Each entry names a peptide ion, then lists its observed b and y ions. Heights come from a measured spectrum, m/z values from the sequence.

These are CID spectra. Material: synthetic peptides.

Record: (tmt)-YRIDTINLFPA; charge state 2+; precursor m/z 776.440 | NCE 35
  334.176 (20) y3
  553.314 (130) b7++
  609.856 (440) b8++
  674.387 (10) y6
  683.390 (1000) b9++
  731.916 (60) b10++
  991.577 (20) b6
  1105.620 (30) b7
  1218.704 (110) b8
  1365.773 (320) b9

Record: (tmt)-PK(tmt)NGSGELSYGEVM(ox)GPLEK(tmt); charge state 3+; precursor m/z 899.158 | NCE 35
  342.744 (20) b2++
  358.231 (20) y4++
  376.276 (210) y1
  386.742 (10) y5++
  399.766 (20) b3++
  428.276 (30) b4++
  460.260 (40) y6++
  471.792 (40) b5++
  505.318 (100) y2
  509.794 (40) y7++
  564.824 (210) b7++
  574.315 (10) y8++
  602.826 (40) y9++
  618.402 (60) y3
  621.366 (230) b8++
  664.882 (310) b9++
  684.481 (50) b2
  715.455 (310) y4
  727.874 (30) y11++
  746.414 (210) b10++
  772.477 (690) y5
  774.925 (290) b11++
  784.416 (30) y12++
  798.524 (70) b3
  839.446 (690) b12++
  848.937 (110) y13++
  855.545 (460) b4
  877.448 (1000) y14++
  888.980 (210) b13++
  919.512 (230) y6
  920.964 (80) y15++
  942.577 (20) b5
  962.498 (630) b14++
  991.009 (320) b15++
  999.599 (20) b6
  1018.580 (110) y7
  1039.535 (30) b16++
  1096.077 (60) b17++
  1128.641 (120) b7
  1147.623 (50) y8
  1160.598 (230) b18++
  1204.645 (170) y9
  1241.725 (70) b8
  1328.757 (60) b9
  1367.708 (30) y10
  1454.740 (50) y11
  1491.821 (40) b10
  1548.842 (10) b11
  1567.824 (20) y12
  1677.885 (40) b12
  1776.953 (20) b13

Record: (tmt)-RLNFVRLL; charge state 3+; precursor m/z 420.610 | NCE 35
  132.102 (59) y1
  193.639 (78) b1++
  245.186 (78) y2
  250.181 (39) b2++
  307.203 (98) b3++
  324.216 (39) y5++
  381.237 (118) y6++
  386.271 (39) b1
  401.287 (784) y3
  430.271 (196) b5++
  499.355 (882) b2
  500.355 (1000) y4
  508.322 (118) b6++
  613.398 (59) b3
  647.424 (216) y5
  761.467 (59) y6
  874.551 (20) y7

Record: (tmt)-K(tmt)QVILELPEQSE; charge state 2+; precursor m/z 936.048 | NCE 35
  363.151 (20) y3
  585.387 (430) b6++
  587.428 (50) b1
  589.246 (440) y5
  641.929 (460) b7++
  690.455 (40) b8++
  702.330 (160) y6
  715.487 (40) b2
  754.976 (210) b9++
  814.555 (120) b3
  819.006 (350) b10++
  831.373 (20) y7
  862.522 (250) b11++
  1040.723 (170) b5
  1057.541 (10) y9
  1169.766 (440) b6
  1282.850 (1000) b7
  1284.668 (40) y11
  1508.945 (40) b9

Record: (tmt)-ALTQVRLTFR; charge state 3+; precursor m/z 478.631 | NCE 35
  175.119 (200) y1
  212.121 (20) y3++
  301.207 (160) b1
  322.187 (100) y2
  346.714 (20) y5++
  396.248 (60) y6++
  414.291 (320) b2
  423.235 (280) y3
  449.787 (220) b6++
  460.277 (80) y7++
  506.329 (80) b7++
  510.801 (40) y8++
  515.339 (240) b3
  536.319 (480) y4
  556.853 (360) b8++
  567.343 (120) y9++
  630.387 (1000) b9++
  643.398 (440) b4
  742.466 (80) b5

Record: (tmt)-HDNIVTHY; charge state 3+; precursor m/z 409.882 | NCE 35
  182.081 (310) y1
  184.118 (50) b1++
  241.632 (170) b2++
  260.132 (40) y4++
  298.653 (1000) b3++
  316.674 (40) y5++
  319.140 (670) y2
  355.195 (870) b4++
  367.229 (270) b1
  373.695 (230) y6++
  420.188 (320) y3
  431.209 (20) y7++
  455.253 (50) b6++
  482.256 (130) b2
  519.256 (940) y4
  523.783 (370) b7++
  596.299 (260) b3
  632.340 (170) y5
  709.383 (60) b4
  746.383 (40) y6
  808.451 (20) b5
  909.499 (30) b6

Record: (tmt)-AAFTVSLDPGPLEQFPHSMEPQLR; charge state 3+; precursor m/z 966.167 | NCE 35
  301.207 (33) b1
  372.244 (22) b2
  430.718 (33) y7++
  499.248 (33) y8++
  513.314 (178) y4
  519.313 (33) b3
  547.774 (67) y9++
  620.361 (67) b4
  621.308 (33) y10++
  642.357 (67) y5
  685.338 (67) y11++
  719.429 (111) b5
  749.859 (44) y12++
  773.397 (78) y6
  806.461 (89) b6
  854.927 (122) y14++
  860.429 (144) y7
  883.438 (144) y15++
  919.545 (111) b7
  931.965 (1000) y16++
  989.478 (67) y17++
  997.488 (56) y8
  1019.036 (44) b17++
  1034.572 (1000) b8
  1046.020 (56) y18++
  1062.552 (56) b18++
  1089.536 (56) y19++
  1094.541 (355) y9
  1128.072 (67) b19++
  1131.625 (44) b9
  1139.070 (33) y20++
  1188.646 (89) b10
  1189.594 (89) y21++
  1192.593 (211) b20++
  1241.120 (33) b21++
  1241.609 (122) y10
  1263.128 (33) y22++
  1285.699 (44) b11
  1298.647 (56) y23++
  1305.149 (67) b22++
  1361.691 (167) b23++
  1369.668 (244) y11
  1398.783 (44) b12
  1498.711 (33) y12
  1527.826 (33) b13
  1655.884 (22) b14
  1708.848 (11) y14
  1802.953 (44) b15
  1862.922 (22) y16

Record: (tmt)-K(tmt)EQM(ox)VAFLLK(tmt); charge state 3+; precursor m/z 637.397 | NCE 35
  358.739 (200) b2++
  376.276 (1000) y1
  422.768 (200) b3++
  489.360 (800) y2
  496.286 (600) b4++
  545.820 (600) b5++
  581.339 (800) b6++
  587.428 (200) b1
  602.444 (600) y3
  654.873 (400) b7++
  711.415 (800) b8++
  749.512 (800) y4
  767.957 (200) b9++
  820.549 (400) y5
  844.529 (600) b3

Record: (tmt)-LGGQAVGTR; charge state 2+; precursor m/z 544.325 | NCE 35
  175.119 (280) y1
  216.632 (20) y4++
  276.167 (30) y2
  316.180 (220) y6++
  333.188 (80) y3
  343.254 (290) b1
  344.690 (100) y7++
  373.201 (20) y8++
  400.276 (210) b2
  432.257 (130) y4
  457.297 (160) b3
  503.294 (230) y5
  585.356 (330) b4
  631.352 (80) y6
  656.393 (730) b5
  688.374 (230) y7
  745.395 (1000) y8
  755.461 (680) b6
  812.483 (250) b7
  913.530 (340) b8

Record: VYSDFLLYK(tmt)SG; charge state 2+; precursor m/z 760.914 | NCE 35
  263.139 (20) b2
  350.171 (20) b3
  465.198 (20) b4
  520.329 (330) y3
  528.818 (20) y7++
  586.332 (20) y8++
  612.266 (50) b5
  679.882 (1000) b9++
  683.393 (520) y4
  711.379 (60) y10++
  723.398 (520) b10++
  725.350 (170) b6
  796.477 (240) y5
  838.435 (240) b7
  909.561 (100) y6
  1001.498 (150) b8
  1056.629 (30) y7
  1171.656 (10) y8
  1258.688 (30) y9

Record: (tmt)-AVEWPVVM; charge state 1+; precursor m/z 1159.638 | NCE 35
  400.276 (110) b2
  445.248 (30) y4
  529.318 (610) b3
  631.327 (50) y5
  715.398 (1000) b4
  760.370 (50) y6
  812.450 (120) b5
  911.519 (490) b6
  1010.587 (930) b7